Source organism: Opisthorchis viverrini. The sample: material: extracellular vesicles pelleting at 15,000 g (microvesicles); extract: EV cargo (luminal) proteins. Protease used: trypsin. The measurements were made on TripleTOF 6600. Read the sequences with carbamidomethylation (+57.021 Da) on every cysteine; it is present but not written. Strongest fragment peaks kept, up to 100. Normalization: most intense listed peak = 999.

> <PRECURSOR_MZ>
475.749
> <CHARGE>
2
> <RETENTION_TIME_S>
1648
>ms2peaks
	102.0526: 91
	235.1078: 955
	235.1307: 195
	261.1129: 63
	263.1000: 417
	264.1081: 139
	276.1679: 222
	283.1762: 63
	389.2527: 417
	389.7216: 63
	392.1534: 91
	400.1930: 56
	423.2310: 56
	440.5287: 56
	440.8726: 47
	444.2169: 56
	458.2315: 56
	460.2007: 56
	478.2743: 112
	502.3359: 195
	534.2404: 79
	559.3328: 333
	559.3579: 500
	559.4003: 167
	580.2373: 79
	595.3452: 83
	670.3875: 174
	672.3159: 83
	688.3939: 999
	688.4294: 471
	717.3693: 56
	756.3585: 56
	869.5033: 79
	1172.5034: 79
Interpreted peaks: 276.1679 y2+ | 389.2527 y3+ | 502.3359 y4+ | 559.3579 y5+ | 688.3939 y6+ | 263.1000 b2+ | 670.3875 y6-H2O+ | 235.1078 a2+
Ranking:
  DFEGLLTR [99%]
Modifications: none
Elemental formula: C42H67N11O14
Matched intensity: 58%
Cleavages seen: 5 of 7
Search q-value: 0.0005
Residues the ladder does not order: D1-F2, T7-R8